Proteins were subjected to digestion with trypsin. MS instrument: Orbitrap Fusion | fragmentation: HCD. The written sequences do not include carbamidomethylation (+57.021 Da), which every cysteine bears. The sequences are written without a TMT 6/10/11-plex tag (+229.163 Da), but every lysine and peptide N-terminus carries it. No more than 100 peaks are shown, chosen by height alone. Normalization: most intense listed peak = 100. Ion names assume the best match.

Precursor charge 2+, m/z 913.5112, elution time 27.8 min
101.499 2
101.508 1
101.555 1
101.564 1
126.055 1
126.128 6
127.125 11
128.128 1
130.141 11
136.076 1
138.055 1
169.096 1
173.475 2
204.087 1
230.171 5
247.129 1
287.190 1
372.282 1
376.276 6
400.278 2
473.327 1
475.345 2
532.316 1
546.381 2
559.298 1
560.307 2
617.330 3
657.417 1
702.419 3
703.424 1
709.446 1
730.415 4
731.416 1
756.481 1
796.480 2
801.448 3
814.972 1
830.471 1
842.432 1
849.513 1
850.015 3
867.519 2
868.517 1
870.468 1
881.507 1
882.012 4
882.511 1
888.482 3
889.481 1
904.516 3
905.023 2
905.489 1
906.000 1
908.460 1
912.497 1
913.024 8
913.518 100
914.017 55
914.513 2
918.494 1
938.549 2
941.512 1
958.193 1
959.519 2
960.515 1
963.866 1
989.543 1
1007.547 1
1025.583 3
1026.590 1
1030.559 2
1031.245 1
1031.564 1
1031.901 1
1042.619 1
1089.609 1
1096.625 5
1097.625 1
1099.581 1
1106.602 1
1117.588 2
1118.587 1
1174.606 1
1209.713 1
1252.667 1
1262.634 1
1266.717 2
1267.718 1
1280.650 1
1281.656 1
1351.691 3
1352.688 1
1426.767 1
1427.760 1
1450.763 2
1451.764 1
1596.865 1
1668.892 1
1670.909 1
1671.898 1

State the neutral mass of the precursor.
Neutral mass = 2 × (m/z − 1.00728) = 1825.008 Da.

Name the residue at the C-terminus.
K = lysine.

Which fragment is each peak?
376.276 [y1], 475.345 [y2], 546.381 [y3], 709.446 [y4], 796.480 [y5], 867.519 [y6], 938.549 [y7], 1025.583 [y8], 1096.625 [y9], 1209.713 [y10], 1266.717 [y11], 1426.767 [y12], 287.190 [b1], 400.278 [b2], 560.307 [b3], 617.330 [b4], 730.415 [b5], 801.448 [b6], 888.482 [b7], 959.519 [b8], 1030.559 [b9], 1117.588 [b10], 1280.650 [b11], 1351.691 [b12], 1450.763 [b13], 849.513 [y6-H2O], 870.468 [b7-H2O], 941.512 [b8-H2O], 1099.581 [b10-H2O], 1262.634 [b11-H2O], 372.282 [a2], 532.316 [a3], 702.419 [a5], 904.516 [precursor-H2O++], 913.518 [precursor++], 136.076 [Y immonium], 230.171 [tag ion], 126.128 [reporter], 127.125 [reporter], 128.128 [reporter], 130.141 [reporter], 703.424 [a5 M+1], 731.416 [b5 M+1], 868.517 [y6 M+1], 889.481 [b7 M+1], 905.023 [precursor-H2O++ M+1], 914.017 [precursor++ M+1], 914.513 [precursor++ M+2], 960.515 [b8 M+1], 1026.590 [y8 M+1], 1031.564 [b9 M+1], 1097.625 [y9 M+1], 1118.587 [b10 M+1], 1267.718 [y11 M+1], 1281.656 [b11 M+1], 1352.688 [b12 M+1], 1427.760 [y12 M+1], 1451.764 [b13 M+1]

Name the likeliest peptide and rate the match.
GLCGIASAASYAVK (confidence 0.90)